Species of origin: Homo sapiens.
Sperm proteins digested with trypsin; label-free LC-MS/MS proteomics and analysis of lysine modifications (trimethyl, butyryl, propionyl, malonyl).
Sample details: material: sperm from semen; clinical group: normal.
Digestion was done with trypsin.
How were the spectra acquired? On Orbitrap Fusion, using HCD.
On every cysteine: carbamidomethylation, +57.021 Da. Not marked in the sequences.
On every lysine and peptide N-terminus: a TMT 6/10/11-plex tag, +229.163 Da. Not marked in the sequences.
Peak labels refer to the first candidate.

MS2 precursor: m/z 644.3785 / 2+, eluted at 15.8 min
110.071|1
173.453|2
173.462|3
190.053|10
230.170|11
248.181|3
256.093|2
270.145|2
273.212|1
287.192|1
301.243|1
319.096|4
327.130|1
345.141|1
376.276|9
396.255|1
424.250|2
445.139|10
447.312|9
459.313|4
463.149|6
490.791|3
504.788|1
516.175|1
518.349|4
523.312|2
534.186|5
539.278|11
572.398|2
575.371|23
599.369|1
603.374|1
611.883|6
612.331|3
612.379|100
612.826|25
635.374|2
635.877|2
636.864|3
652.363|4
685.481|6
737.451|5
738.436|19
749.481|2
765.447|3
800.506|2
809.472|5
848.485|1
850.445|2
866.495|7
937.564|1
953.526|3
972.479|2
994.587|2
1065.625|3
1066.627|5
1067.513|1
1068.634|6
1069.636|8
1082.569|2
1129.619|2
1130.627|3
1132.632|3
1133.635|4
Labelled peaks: y_1+ = 376.276 | y_2+ = 523.312 | y_4+ = 749.481 | b_1+ = 287.192 | b_2+ = 424.250 | b_3+ = 539.278 | b_4+ = 652.363 | b_5+ = 765.447 | y_2-CH4SO+ = 459.313 | y_3-CH4SO+ = 572.398 | y_4-CH4SO+ = 685.481 | y_5-CH4SO+ = 800.506 | y_6-CH4SO+ = 937.564 | b_6-CH4SO+ = 848.485 | a_2+ = 396.255 | a_5+ = 737.451 | p-CH4SO++ = 612.379 | p-H2O++ = 635.374 | imm. H = 110.071 | intact tag = 230.170 | p-H2O++ iso1 = 635.877
Proposed sequence: GHDLIM(+15.99)K (highly likely)
Mods: oxidation on M6 | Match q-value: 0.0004 | Source protein: DnaJ homolog subfamily A member 4 (DNAJA4, Q8WW22) | Position in protein: 256-262 | Organism: Homo sapiens | Precursor neutral mass: 1286.742 Da | Residues the ladder does not order: none